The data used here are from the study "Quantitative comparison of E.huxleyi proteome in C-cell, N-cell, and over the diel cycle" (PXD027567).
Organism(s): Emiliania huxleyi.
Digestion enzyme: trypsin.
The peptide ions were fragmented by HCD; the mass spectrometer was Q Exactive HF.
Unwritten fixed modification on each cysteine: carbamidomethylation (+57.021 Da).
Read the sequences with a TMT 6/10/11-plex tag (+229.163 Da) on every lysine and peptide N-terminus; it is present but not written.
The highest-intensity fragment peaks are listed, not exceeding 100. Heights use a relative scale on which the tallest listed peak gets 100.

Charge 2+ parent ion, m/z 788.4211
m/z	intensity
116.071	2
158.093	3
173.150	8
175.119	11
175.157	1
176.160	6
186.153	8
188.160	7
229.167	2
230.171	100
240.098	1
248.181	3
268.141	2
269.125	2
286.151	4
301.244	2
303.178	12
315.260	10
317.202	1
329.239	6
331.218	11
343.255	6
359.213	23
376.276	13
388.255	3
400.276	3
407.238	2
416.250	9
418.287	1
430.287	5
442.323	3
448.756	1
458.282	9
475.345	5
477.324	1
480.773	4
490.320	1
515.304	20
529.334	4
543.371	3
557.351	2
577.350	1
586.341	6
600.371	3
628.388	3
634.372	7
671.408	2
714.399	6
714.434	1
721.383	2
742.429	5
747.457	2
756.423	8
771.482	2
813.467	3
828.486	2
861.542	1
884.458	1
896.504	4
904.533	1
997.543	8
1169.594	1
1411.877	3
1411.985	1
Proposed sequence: IGDINAM(+15.99)LAEQR (confidence 99%)
Mods: oxidation on M7 | Theoretical neutral mass: 1574.8289 Da | Bond coverage: 8 of 11
Explained peaks: 175.119 (y1), 303.178 (y2), 343.255 (b1), 400.276 (b2), 515.304 (b3), 628.388 (b4), 742.429 (b5), 813.467 (b6), 158.093 (y1-NH3), 286.151 (y2-NH3), 884.458 (y8-CH4SO), 997.543 (y9-CH4SO), 1169.594 (y11-CH4SO), 896.504 (b7-CH4SO), 315.260 (a1), 714.434 (a5), 756.423 (p-CH4SO++), 230.171 (whole tag)